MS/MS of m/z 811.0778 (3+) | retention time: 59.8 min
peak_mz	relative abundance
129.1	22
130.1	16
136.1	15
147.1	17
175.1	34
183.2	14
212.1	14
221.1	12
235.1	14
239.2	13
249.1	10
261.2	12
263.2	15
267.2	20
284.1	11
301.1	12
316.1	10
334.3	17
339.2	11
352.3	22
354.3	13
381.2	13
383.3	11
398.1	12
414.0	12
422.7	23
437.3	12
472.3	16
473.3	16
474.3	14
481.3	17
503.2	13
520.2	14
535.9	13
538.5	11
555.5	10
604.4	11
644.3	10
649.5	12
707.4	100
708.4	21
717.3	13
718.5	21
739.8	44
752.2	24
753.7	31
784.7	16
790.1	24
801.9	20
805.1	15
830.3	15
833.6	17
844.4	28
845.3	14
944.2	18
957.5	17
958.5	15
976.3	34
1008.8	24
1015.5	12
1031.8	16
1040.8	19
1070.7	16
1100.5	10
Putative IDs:
* LTHEGYEVAVM(+15.99)DLLHPQVHAR (prob. 99%)
Calculated monoisotopic mass: 2430.2114 Da; Precursor error: +0.1 ppm; Explained intensity: 45%; Cleavages seen: 11 of 20; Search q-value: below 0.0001; Residues the ladder does not order: L1-T2, G5-E7, A9-D12, P16-V18, H19-A20
Peak labels: 175.1 y1; 383.3 y3; 707.4 y6; 354.3 y6(2+); 844.4 y7; 422.7 y7(2+); 957.5 y8; 1070.7 y9; 535.9 y9(2+); 752.2 y13(2+); 801.9 y14(2+); 976.3 y17(2+); 1040.8 y18(2+); 739.8 y19(3+); 352.3 b3; 481.3 b4; 830.3 b7; 805.1 parent-H2O(3+); 136.1 immonium Y; 708.4 y6 isotope; 845.3 y7 isotope

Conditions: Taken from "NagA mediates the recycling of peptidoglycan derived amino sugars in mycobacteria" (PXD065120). Species sampled: Mycolicibacterium smegmatis. Experimental condition: material: whole cells; medium: Middlebrook 7H9; time: mid-exponential phase (OD600 0.8); genotype: nagA deletion mutant. The digestion used trypsin. Instrument | Orbitrap Fusion. Low-resolution MS/MS; allow 0.5 m/z on fragment masses.